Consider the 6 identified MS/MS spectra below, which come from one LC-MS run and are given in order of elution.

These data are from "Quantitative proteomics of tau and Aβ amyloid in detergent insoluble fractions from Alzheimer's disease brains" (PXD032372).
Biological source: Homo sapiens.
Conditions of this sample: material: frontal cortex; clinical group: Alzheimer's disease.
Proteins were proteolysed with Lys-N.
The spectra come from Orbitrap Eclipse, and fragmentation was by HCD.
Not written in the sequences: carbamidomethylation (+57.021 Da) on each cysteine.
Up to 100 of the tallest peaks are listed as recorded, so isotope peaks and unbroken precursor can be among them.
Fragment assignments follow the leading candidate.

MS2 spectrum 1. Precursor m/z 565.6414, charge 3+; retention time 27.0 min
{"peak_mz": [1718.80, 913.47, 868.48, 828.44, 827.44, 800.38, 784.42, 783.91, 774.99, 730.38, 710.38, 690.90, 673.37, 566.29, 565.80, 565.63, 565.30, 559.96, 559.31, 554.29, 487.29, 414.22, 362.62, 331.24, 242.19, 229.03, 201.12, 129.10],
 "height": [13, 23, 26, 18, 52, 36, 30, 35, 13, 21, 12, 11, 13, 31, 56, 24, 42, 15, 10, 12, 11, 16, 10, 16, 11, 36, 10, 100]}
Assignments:
- y6, 673.37
- y7, 730.38
- y8, 827.44
- y8++, 414.22
- y13++, 710.38
- y14++, 783.91
- b7, 868.48
- parent-NH3+++, 559.96
- y14++ 13C, 784.42
- y8 13C, 828.44
Match: KFARHVEPGNAAIRE
Estimated probability: 0.90
Also possible: -
Molecular formula: C74H119N25O21; Cleavages seen: 5 of 14; Neutral mass: 1693.902 Da

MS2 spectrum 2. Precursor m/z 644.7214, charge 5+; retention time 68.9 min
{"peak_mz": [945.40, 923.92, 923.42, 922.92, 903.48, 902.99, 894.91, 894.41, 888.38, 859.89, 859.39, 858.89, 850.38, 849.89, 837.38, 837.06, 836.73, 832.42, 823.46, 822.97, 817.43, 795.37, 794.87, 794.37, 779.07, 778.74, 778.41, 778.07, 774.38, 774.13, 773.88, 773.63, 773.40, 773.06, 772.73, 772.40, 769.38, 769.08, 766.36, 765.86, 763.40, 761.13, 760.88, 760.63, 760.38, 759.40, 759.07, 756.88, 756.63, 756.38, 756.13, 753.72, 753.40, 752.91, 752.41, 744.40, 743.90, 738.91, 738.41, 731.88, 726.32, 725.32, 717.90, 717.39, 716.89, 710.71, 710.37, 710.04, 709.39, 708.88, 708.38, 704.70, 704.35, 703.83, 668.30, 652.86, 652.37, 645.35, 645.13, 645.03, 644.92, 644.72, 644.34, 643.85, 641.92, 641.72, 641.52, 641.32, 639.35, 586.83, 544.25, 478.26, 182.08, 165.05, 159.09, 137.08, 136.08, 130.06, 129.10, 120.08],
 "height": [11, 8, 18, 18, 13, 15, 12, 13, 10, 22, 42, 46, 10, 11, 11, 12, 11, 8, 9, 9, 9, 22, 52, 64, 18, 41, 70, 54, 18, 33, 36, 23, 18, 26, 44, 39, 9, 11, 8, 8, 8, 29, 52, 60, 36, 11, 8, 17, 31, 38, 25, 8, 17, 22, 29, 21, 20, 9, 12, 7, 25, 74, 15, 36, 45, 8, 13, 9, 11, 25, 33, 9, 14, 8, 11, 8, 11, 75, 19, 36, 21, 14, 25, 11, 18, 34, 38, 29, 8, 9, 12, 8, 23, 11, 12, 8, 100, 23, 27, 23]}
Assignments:
- y1, 182.08
- y6, 668.30
- y7, 725.32
- y8, 888.38
- y9, 945.40
- y14++, 765.86
- y15++, 794.37
- y16++, 858.89
- y17++, 894.41
- y18++, 922.92
- y23+++, 836.73
- b13++, 716.89
- b13+++, 478.26
- b14++, 752.41
- b20+++, 710.04
- b21+++, 759.07
- b22+++, 778.07
- b23+++, 832.42
- y16-H2O++, 849.89
- b11-NH3++, 586.83
- b13-NH3++, 708.38
- b14-NH3++, 743.90
- parent-NH3^5, 641.32
- parent^5, 644.72
- Imm-F, 120.08
- Imm-Y, 136.08
- Imm-W, 159.09
- Imm-Y 13C, 137.08
- parent-NH3^5 13C, 641.52
- parent-NH3^5 13C2, 641.72
- parent-NH3^5 13C3, 641.92
- parent^5 13C, 644.92
- b13-NH3++ 13C, 708.88
- b13-NH3++ 13C2, 709.39
- b20+++ 13C, 710.37
- b20+++ 13C2, 710.71
- b13++ 13C, 717.39
- b13++ 13C2, 717.90
- y7 13C, 726.32
- b14++ 13C, 752.91
- b21+++ 13C, 759.40
- y14++ 13C, 766.36
- b22+++ 13C, 778.41
- b22+++ 13C2, 778.74
- b22+++ 13C3, 779.07
- y15++ 13C, 794.87
- y15++ 13C2, 795.37
- y23+++ 13C, 837.06
- y16-H2O++ 13C, 850.38
- y16++ 13C, 859.39
- y16++ 13C2, 859.89
- y17++ 13C, 894.91
- y18++ 13C, 923.42
- y18++ 13C2, 923.92
Match: KGRGLSLSRFSWGAEGQRPGFGYGGRASDY
Estimated probability: 0.99
Also possible: -
Molecular formula: C142H211N45O42; Cleavages seen: 12 of 29; Neutral mass: 3218.571 Da

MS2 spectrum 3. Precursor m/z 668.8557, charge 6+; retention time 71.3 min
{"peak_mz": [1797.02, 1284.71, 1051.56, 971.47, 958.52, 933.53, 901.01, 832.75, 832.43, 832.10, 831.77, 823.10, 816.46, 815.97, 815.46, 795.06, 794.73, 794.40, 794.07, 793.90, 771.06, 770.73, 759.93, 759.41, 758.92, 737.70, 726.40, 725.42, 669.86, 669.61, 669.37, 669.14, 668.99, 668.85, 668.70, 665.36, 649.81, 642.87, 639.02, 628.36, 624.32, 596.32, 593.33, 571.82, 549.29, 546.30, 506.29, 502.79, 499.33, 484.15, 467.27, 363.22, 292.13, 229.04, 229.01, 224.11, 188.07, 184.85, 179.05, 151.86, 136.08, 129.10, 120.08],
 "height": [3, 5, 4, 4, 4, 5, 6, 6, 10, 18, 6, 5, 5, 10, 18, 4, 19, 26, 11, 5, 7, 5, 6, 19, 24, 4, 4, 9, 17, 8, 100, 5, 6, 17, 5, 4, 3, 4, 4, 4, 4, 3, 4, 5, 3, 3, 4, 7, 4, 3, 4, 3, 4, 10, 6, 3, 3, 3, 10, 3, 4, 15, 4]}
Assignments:
- y9++, 571.82
- y10++, 628.36
- y12++, 758.92
- y12+++, 506.29
- y13++, 815.46
- y18++, 1051.56
- b2++, 129.10
- b4, 499.33
- b6, 725.42
- b6++, 363.22
- b10++, 549.29
- parent^6, 668.85
- Imm-F, 120.08
- y12++ 13C, 759.41
- y13++ 13C, 815.97
- y13++ 13C2, 816.46
Match: KKIEPELDGSAQVTSHDASTNGLINFIKQQREARVQ
Estimated probability: 0.90
Also possible: -
Molecular formula: C171H283N53O58; Cleavages seen: 9 of 35; Neutral mass: 4007.091 Da

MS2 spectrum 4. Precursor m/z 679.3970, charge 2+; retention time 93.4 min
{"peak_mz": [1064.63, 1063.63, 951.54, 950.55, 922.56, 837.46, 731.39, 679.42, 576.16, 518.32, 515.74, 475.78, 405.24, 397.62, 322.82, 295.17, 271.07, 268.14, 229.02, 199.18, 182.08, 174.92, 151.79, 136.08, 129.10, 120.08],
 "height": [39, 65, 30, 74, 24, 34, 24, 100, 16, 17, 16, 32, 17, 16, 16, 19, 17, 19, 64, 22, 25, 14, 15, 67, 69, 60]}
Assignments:
- y1, 182.08
- y2, 295.17
- b6, 837.46
- b7, 950.55
- b7++, 475.78
- b8, 1063.63
- a7, 922.56
- Imm-F, 120.08
- Imm-Y, 136.08
- b8 13C, 1064.63
Match: KRLFEYILLY
Estimated probability: 0.90
Also possible: -
Molecular formula: C68H104N14O15; Cleavages seen: 4 of 9; Neutral mass: 1356.779 Da

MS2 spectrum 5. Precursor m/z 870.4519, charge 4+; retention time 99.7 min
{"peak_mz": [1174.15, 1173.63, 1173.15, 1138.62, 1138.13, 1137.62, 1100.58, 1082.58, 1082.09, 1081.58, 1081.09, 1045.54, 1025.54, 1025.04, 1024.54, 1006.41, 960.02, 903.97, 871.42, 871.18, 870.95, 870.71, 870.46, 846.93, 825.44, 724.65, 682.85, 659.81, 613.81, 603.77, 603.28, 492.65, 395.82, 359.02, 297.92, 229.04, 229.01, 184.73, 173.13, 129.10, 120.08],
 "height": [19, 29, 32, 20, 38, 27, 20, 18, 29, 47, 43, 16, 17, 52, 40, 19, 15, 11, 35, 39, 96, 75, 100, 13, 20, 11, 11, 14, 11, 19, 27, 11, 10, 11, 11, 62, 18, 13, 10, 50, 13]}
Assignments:
- y12++, 682.85
- y15++, 846.93
- y17++, 960.02
- y18++, 1024.54
- y19++, 1081.09
- y20++, 1137.62
- y21++, 1173.15
- b10, 1006.41
- b12++, 603.28
- b13++, 659.81
- parent++++, 870.46
- parent++++ 13C, 870.71
- parent++++ 13C2, 870.95
- y18++ 13C, 1025.04
- y18++ 13C2, 1025.54
- y20++ 13C, 1138.13
Match: KAM[Oxidation]EGAGTDEKALIEILATRTNAEIRAINEAY
Estimated probability: 0.90
Also possible: -
Molecular formula: C148H248N42O52S; Cleavages seen: 8 of 31; Neutral mass: 3477.778 Da

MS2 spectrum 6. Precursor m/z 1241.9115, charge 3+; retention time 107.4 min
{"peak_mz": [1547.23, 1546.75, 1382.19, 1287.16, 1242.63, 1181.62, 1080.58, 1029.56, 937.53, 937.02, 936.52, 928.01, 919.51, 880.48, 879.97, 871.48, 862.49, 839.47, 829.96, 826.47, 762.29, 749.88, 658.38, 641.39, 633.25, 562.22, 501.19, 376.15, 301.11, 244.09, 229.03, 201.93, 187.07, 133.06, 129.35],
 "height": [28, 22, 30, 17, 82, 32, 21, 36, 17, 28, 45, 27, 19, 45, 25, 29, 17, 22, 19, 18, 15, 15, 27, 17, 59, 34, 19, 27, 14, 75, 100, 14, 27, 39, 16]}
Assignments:
- y1, 133.06
- y4, 376.15
- y6, 562.22
- y7, 633.25
- y8, 762.29
- b6, 658.38
- b15++, 879.97
- b16++, 936.52
- b17++, 1029.56
- y2-H2O, 244.09
- y3-H2O, 301.11
- b16-NH3++, 928.01
- b22-NH3++, 1287.16
- GE internal, 187.07
- b15++ 13C, 880.48
- b16++ 13C, 937.02
Match: KDSTLIM[Oxidation]QLLRDNLTLWTSDTQGDEAEAGEGGEN
Estimated probability: 0.90
Also possible: -
Molecular formula: C154H247N43O62S; Cleavages seen: 9 of 33; Neutral mass: 3722.713 Da